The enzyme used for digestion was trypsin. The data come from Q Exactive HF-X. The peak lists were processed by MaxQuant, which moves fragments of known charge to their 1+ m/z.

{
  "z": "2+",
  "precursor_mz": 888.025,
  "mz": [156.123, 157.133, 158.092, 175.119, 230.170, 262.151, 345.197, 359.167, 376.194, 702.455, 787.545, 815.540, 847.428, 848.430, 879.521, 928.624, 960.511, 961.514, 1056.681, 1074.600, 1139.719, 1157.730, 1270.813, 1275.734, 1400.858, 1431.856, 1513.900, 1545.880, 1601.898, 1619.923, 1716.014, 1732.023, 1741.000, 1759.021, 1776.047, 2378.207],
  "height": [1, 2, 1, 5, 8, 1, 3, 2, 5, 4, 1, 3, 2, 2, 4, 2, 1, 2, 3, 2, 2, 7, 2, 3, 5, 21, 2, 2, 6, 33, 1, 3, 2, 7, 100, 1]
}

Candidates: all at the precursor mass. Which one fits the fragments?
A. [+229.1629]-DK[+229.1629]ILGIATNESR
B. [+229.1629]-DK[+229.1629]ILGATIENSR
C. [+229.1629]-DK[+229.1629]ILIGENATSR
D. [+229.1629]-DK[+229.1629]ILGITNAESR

Answer: B
Matched b and y ions by option: 10 for A, 13 for B, 9 for C and 9 for D.

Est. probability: 99%
Fragment assignments: y1 at 175.119, y2 at 262.151, y3 at 376.194, y8 at 847.428, y9 at 960.511, b1 at 345.197, b2 at 702.455, b3 at 815.540, b4 at 928.624, b6 at 1056.681, b7 at 1157.730, b8 at 1270.813, b10 at 1513.900, y1-NH3 at 158.092, y3-NH3 at 359.167, b7-H2O at 1139.719, a3 at 787.545, intact tag at 230.170, y8 M+1 at 848.430